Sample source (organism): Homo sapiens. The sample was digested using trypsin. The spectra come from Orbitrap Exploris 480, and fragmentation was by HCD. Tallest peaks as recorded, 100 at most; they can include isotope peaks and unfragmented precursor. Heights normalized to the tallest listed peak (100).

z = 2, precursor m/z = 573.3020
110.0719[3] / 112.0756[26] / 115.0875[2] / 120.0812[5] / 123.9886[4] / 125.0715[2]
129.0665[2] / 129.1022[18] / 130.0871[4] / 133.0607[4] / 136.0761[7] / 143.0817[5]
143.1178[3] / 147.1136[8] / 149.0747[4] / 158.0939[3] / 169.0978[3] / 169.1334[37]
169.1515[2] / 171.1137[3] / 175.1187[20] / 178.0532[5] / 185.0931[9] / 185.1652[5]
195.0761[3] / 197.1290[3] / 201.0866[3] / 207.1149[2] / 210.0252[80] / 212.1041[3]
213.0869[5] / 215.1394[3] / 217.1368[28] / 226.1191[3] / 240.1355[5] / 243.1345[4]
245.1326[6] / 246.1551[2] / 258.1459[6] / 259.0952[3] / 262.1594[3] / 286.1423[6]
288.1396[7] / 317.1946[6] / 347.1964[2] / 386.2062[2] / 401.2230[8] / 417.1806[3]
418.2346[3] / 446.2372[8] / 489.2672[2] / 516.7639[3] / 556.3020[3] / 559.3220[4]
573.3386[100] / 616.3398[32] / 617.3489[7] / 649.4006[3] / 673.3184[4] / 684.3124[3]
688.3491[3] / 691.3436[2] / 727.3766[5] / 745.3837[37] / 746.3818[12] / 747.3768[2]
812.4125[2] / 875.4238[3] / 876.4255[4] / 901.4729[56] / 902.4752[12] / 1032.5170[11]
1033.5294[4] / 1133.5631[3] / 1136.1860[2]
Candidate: LMK(fo)EGLEAAR
Confidence in the match: good, 90%
Modifications: formylation on K3; Elemental formula: C48H84N14O16S; Share of listed intensity explained: 37%; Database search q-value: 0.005; Observed mass: 1144.589 Da; Stretches of unproven order: none
Annotated peaks: 158.0939: y1-NH3; 175.1187: y1; 217.1368: a2; 245.1326: b2; 246.1551: y2; 317.1946: y3; 401.2230: b3; 417.1806: MK(fo)E internal; 446.2372: y4; 516.7639: y9++; 559.3220: y5; 616.3398: y6; 617.3489: y6 M+1; 727.3766: y7-H2O; 745.3837: y7; 746.3818: y7 M+1; 901.4729: y8; 902.4752: y8 M+1; 1032.5170: y9; 1033.5294: y9 M+1